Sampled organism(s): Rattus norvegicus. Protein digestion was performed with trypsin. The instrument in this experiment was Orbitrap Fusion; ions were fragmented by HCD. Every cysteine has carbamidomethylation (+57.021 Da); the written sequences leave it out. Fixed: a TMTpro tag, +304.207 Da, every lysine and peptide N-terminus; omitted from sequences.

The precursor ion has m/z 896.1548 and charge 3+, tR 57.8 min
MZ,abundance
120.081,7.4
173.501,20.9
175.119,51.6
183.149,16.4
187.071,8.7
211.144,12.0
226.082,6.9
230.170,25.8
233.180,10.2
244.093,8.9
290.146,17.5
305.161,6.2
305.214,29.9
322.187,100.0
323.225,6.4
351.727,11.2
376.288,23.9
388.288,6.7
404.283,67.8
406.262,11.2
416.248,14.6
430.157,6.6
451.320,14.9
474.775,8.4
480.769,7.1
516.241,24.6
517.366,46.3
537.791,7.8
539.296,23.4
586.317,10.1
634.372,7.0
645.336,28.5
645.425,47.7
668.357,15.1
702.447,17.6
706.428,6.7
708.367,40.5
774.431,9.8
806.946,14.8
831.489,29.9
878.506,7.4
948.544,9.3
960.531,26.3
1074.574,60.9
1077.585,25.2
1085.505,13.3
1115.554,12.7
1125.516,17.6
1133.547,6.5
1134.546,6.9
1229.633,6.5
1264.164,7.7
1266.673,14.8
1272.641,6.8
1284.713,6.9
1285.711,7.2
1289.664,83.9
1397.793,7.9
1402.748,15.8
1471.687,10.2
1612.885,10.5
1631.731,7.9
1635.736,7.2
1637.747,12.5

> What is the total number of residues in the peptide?
18 residues in total.

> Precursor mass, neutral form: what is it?
It comes to 2685.443 Da, via (m/z − 1.00728) × 3.

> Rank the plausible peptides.
  VLQGEENPLLPDEKPEDR, secure, 99%

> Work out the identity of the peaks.
175.119 y1
290.146 y2
516.241 y4
948.544 y5
474.775 y5^2
1077.585 y6
539.296 y6^2
1289.664 y8
645.336 y8^2
1402.748 y9
1612.885 y11
806.946 y11^2
404.283 b1
517.366 b2
645.425 b3
702.447 b4
831.489 b5
960.531 b6
1074.574 b7
1284.713 b9
1397.793 b10
1272.641 y8-17
376.288 a1
183.149 int(PL-28)
187.071 int(GE)
211.144 int(PL)
226.082 int(EN-18)
244.093 int(EN)
430.157 int(GEEN)
774.431 int(PDEK)
305.214 whole tag
1285.711 b9 isotope
Probable co-eluting peptide: TFDTNSDGTIDFR, charge 2, m/z 896.94; its peaks: y2 322.187, b3 668.357, y6 708.367, b7 1085.505, y10 1125.516, b11 1471.687